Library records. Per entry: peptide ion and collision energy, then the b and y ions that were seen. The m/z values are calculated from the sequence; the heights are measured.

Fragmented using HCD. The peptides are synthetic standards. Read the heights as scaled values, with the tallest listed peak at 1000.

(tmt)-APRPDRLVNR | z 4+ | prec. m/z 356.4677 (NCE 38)
m/z = 175.119, h = 410, annotation = y1; m/z = 277.684, h = 200, annotation = b3++; m/z = 289.162, h = 470, annotation = y2;
m/z = 301.207, h = 1000, annotation = b1; m/z = 308.186, h = 160, annotation = b6+++; m/z = 329.211, h = 460, annotation = y5++;
m/z = 374.888, h = 150, annotation = y9+++; m/z = 383.724, h = 610, annotation = b5++; m/z = 386.725, h = 180, annotation = y6++;
m/z = 388.230, h = 380, annotation = y3; m/z = 435.251, h = 650, annotation = y7++; m/z = 501.314, h = 270, annotation = y4

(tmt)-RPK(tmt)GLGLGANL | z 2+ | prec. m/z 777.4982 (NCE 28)
m/z = 132.102, h = 10, annotation = y1; m/z = 246.145, h = 120, annotation = y2; m/z = 317.182, h = 20, annotation = y3;
m/z = 374.203, h = 20, annotation = y4; m/z = 386.271, h = 420, annotation = b1; m/z = 505.847, h = 120, annotation = b5++;
m/z = 534.358, h = 50, annotation = b6++; m/z = 544.309, h = 30, annotation = y6; m/z = 590.900, h = 220, annotation = b7++;
m/z = 619.411, h = 210, annotation = b8++; m/z = 654.929, h = 440, annotation = b9++; m/z = 711.951, h = 1000, annotation = b10++;
m/z = 714.414, h = 30, annotation = y8; m/z = 840.582, h = 30, annotation = b3; m/z = 897.603, h = 20, annotation = b4;
m/z = 1010.688, h = 40, annotation = b5; m/z = 1067.709, h = 20, annotation = b6; m/z = 1168.725, h = 170, annotation = y10;
m/z = 1180.793, h = 30, annotation = b7; m/z = 1237.814, h = 30, annotation = b8; m/z = 1308.852, h = 40, annotation = b9

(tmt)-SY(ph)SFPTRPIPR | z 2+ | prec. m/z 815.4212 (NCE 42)
m/z = 175.119, h = 910, annotation = y1; m/z = 272.172, h = 970, annotation = y2; m/z = 317.202, h = 690, annotation = b1;
m/z = 482.309, h = 1000, annotation = y4; m/z = 560.232, h = 220, annotation = b2; m/z = 574.771, h = 120, annotation = b7++;
m/z = 647.264, h = 490, annotation = b3; m/z = 679.839, h = 110, annotation = b9++; m/z = 728.365, h = 100, annotation = b10++;
m/z = 794.332, h = 790, annotation = b4; m/z = 836.510, h = 230, annotation = y7; m/z = 1313.640, h = 90, annotation = y10

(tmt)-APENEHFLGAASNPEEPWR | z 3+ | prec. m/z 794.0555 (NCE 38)
m/z = 175.119, h = 70, annotation = y1; m/z = 301.207, h = 120, annotation = b1; m/z = 454.227, h = 1000, annotation = b6++;
m/z = 458.251, h = 220, annotation = y3; m/z = 527.303, h = 80, annotation = b3; m/z = 527.761, h = 270, annotation = b7++;
m/z = 584.303, h = 80, annotation = b8++; m/z = 587.294, h = 80, annotation = y4; m/z = 612.814, h = 150, annotation = b9++;
m/z = 641.346, h = 150, annotation = b4; m/z = 648.333, h = 60, annotation = b10++; m/z = 683.851, h = 30, annotation = b11++;
m/z = 716.336, h = 10, annotation = y5; m/z = 770.388, h = 660, annotation = b5; m/z = 784.389, h = 10, annotation = b13++;
m/z = 813.389, h = 140, annotation = y6; m/z = 907.447, h = 60, annotation = b6; m/z = 927.432, h = 40, annotation = y7;
m/z = 1014.464, h = 80, annotation = y8; m/z = 1085.501, h = 80, annotation = y9; m/z = 1156.538, h = 40, annotation = y10;
m/z = 1213.560, h = 210, annotation = y11; m/z = 1326.644, h = 120, annotation = y12; m/z = 1473.712, h = 50, annotation = y13

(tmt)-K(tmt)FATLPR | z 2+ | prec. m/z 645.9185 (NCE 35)
m/z = 175.119, h = 840, annotation = y1; m/z = 272.172, h = 410, annotation = y2; m/z = 385.256, h = 100, annotation = y3;
m/z = 453.794, h = 1000, annotation = b4++; m/z = 486.303, h = 80, annotation = y4; m/z = 510.336, h = 550, annotation = b5++;
m/z = 557.341, h = 130, annotation = y5; m/z = 587.428, h = 300, annotation = b1; m/z = 704.409, h = 200, annotation = y6;
m/z = 734.497, h = 150, annotation = b2; m/z = 805.534, h = 190, annotation = b3; m/z = 906.581, h = 410, annotation = b4;
m/z = 1019.665, h = 270, annotation = b5

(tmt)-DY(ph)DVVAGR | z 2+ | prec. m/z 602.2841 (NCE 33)
m/z = 175.119, h = 550, annotation = y1; m/z = 232.140, h = 370, annotation = y2; m/z = 303.178, h = 690, annotation = y3;
m/z = 345.197, h = 220, annotation = b1; m/z = 402.246, h = 210, annotation = y4; m/z = 501.314, h = 1000, annotation = y5;
m/z = 588.227, h = 60, annotation = b2; m/z = 616.341, h = 50, annotation = y6; m/z = 703.254, h = 1000, annotation = b3;
m/z = 802.322, h = 490, annotation = b4; m/z = 859.371, h = 130, annotation = y7; m/z = 901.391, h = 460, annotation = b5;
m/z = 972.428, h = 230, annotation = b6; m/z = 1029.449, h = 160, annotation = b7

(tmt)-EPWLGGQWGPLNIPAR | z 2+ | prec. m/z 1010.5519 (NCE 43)
m/z = 175.119, h = 330, annotation = y1; m/z = 246.156, h = 30, annotation = y2; m/z = 343.209, h = 420, annotation = y3;
m/z = 359.213, h = 1000, annotation = b1; m/z = 456.266, h = 220, annotation = b2; m/z = 570.336, h = 60, annotation = y5;
m/z = 642.345, h = 190, annotation = b3; m/z = 755.429, h = 90, annotation = b4; m/z = 780.473, h = 70, annotation = y7;
m/z = 812.450, h = 50, annotation = b5; m/z = 837.494, h = 140, annotation = y8; m/z = 869.472, h = 50, annotation = b6;
m/z = 997.530, h = 80, annotation = b7; m/z = 1023.573, h = 80, annotation = y9; m/z = 1151.632, h = 20, annotation = y10;
m/z = 1183.610, h = 20, annotation = b8; m/z = 1208.653, h = 30, annotation = y11; m/z = 1240.631, h = 40, annotation = b9;
m/z = 1265.675, h = 120, annotation = y12; m/z = 1378.759, h = 60, annotation = y13; m/z = 1661.891, h = 40, annotation = y15

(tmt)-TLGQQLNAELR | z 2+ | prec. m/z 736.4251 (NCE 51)
m/z = 175.119, h = 1000, annotation = y1; m/z = 288.203, h = 560, annotation = y2; m/z = 331.218, h = 780, annotation = b1;
m/z = 417.246, h = 40, annotation = y3; m/z = 444.302, h = 480, annotation = b2; m/z = 488.283, h = 60, annotation = y4;
m/z = 501.323, h = 650, annotation = b3; m/z = 629.382, h = 520, annotation = b4; m/z = 715.410, h = 20, annotation = y6;
m/z = 757.441, h = 250, annotation = b5; m/z = 843.468, h = 10, annotation = y7; m/z = 870.525, h = 20, annotation = b6;
m/z = 984.568, h = 10, annotation = b7; m/z = 1028.548, h = 10, annotation = y9

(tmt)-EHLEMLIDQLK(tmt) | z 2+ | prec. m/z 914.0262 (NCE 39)
m/z = 359.213, h = 910, annotation = b1; m/z = 376.276, h = 810, annotation = y1; m/z = 435.223, h = 140, annotation = b5++;
m/z = 489.360, h = 310, annotation = y2; m/z = 491.765, h = 60, annotation = b6++; m/z = 496.272, h = 1000, annotation = b2;
m/z = 605.821, h = 20, annotation = b8++; m/z = 609.356, h = 480, annotation = b3; m/z = 617.418, h = 750, annotation = y3;
m/z = 732.445, h = 430, annotation = y4; m/z = 734.923, h = 30, annotation = y10++; m/z = 738.398, h = 760, annotation = b4;
m/z = 845.529, h = 270, annotation = y5; m/z = 869.439, h = 520, annotation = b5; m/z = 958.613, h = 170, annotation = y6;
m/z = 982.523, h = 330, annotation = b6; m/z = 1089.654, h = 160, annotation = y7; m/z = 1095.607, h = 140, annotation = b7;
m/z = 1210.634, h = 250, annotation = b8; m/z = 1218.697, h = 150, annotation = y8; m/z = 1331.781, h = 70, annotation = y9;
m/z = 1338.693, h = 70, annotation = b9; m/z = 1451.777, h = 40, annotation = b10; m/z = 1468.839, h = 30, annotation = y10

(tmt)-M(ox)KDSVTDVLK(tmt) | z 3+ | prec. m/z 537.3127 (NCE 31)
m/z = 245.184, h = 10, annotation = y2++; m/z = 253.154, h = 60, annotation = b2++; m/z = 294.718, h = 20, annotation = y3++;
m/z = 310.667, h = 190, annotation = b3++; m/z = 354.183, h = 210, annotation = b4++; m/z = 376.276, h = 730, annotation = y1;
m/z = 402.755, h = 10, annotation = y5++; m/z = 403.718, h = 70, annotation = b5++; m/z = 454.241, h = 80, annotation = b6++;
m/z = 489.360, h = 1000, annotation = y2; m/z = 505.301, h = 110, annotation = b2; m/z = 511.755, h = 210, annotation = b7++;
m/z = 561.289, h = 40, annotation = b8++; m/z = 588.428, h = 310, annotation = y3; m/z = 620.328, h = 100, annotation = b3;
m/z = 703.455, h = 360, annotation = y4; m/z = 707.360, h = 130, annotation = b4; m/z = 804.503, h = 560, annotation = y5;
m/z = 806.428, h = 140, annotation = b5; m/z = 903.571, h = 30, annotation = y6; m/z = 907.476, h = 20, annotation = b6;
m/z = 990.603, h = 10, annotation = y7; m/z = 1022.503, h = 70, annotation = b7; m/z = 1121.571, h = 20, annotation = b8

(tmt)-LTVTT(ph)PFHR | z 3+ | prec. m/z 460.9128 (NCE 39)
m/z = 175.119, h = 410, annotation = y1; m/z = 278.653, h = 160, annotation = y4++; m/z = 312.178, h = 190, annotation = y2;
m/z = 343.254, h = 400, annotation = b1; m/z = 444.302, h = 1000, annotation = b2; m/z = 459.246, h = 350, annotation = y3;
m/z = 543.370, h = 310, annotation = b3; m/z = 556.299, h = 410, annotation = y4; m/z = 644.418, h = 40, annotation = b4